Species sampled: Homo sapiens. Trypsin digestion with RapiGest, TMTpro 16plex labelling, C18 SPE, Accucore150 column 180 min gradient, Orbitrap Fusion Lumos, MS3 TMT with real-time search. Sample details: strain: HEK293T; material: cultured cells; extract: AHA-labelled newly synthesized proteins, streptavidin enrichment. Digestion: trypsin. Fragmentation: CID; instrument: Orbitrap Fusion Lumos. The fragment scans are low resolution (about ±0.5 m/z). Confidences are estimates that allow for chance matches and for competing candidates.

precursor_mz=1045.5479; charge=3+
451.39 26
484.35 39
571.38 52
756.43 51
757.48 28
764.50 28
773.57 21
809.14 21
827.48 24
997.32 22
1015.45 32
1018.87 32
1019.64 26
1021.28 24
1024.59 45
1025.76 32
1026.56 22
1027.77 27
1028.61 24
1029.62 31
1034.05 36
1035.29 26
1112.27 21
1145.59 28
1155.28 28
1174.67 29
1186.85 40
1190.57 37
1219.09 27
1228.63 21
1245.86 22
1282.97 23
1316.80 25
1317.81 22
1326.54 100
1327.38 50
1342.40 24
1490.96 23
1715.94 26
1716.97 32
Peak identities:
m/z 484.35: y4
m/z 571.38: y5
m/z 756.43: y7
m/z 827.48: y8
m/z 1029.62: y10
m/z 1186.85: y25^2
m/z 1174.67: b9
m/z 1245.86: b10
m/z 1316.80: b11
m/z 773.57: b14^2
m/z 809.14: b15^2
m/z 1715.94: b16
m/z 1190.57: b23^2
m/z 1219.09: b24^2
m/z 1282.97: b25^2
m/z 1326.54: b26^2
m/z 1228.63: b10-NH3
m/z 1145.59: b22-H2O^2
m/z 757.48: y7+i
m/z 1317.81: b11+i
m/z 1716.97: b16+i
Matches:
1. [TMTpro]-SVQSGNLALAASAAAVDAGM[Oxidation]AMAGQSPVLR, 0.75
2. [TMTpro]-SVQSGNLALAASAAAVDAGMAM[Oxidation]AGQSPVLR, 0.10
These differ only in where the modification sits.
From protein: Polypyrimidine tract-binding protein 1 (PTBP1, P26599); Taxon: Homo sapiens; Neutral mass: 3133.622 Da